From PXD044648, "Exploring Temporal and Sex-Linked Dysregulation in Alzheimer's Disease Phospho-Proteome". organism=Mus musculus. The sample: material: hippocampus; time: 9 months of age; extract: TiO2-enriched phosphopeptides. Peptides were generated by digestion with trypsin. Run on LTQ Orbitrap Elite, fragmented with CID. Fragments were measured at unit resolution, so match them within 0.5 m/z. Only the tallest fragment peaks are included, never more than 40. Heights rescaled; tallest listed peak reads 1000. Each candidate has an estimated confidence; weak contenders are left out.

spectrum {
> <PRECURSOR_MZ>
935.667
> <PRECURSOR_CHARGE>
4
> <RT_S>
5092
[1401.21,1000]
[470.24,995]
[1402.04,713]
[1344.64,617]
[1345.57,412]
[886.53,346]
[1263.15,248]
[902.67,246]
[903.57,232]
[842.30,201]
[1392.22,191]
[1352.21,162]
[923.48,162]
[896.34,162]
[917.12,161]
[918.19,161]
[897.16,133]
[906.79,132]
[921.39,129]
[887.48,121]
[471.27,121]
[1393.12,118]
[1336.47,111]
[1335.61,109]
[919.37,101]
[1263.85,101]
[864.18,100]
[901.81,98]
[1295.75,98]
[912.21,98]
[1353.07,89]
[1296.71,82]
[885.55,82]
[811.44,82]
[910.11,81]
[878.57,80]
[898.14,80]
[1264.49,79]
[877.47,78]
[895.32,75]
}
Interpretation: GHDLS[Phospho]PLASDILTNTSGSM[Oxidation]DEGDDYLPPTTPAVEK
Posterior probability: 25%
Lower-ranked matches: GHDLSPLASDILTNTS[Phospho]GSM[Oxidation]DEGDDYLPPTTPAVEK, 10%; GHDLSPLASDILTNTSGS[Phospho]M[Oxidation]DEGDDYLPPTTPAVEK, 10%; GHDLSPLAS[Phospho]DILTNTSGSM[Oxidation]DEGDDYLPPTTPAVEK, 5%
Same sequence; the site is what is uncertain.
What each peak is, assuming the first: 1401.21 -> b26++; 470.24 -> y9++; 1344.64 -> b25++; 1263.15 -> b24++; 842.30 -> y8; 1352.21 -> b26-H3PO4++; 1335.61 -> b25-H2O++; 1295.75 -> b25-H3PO4++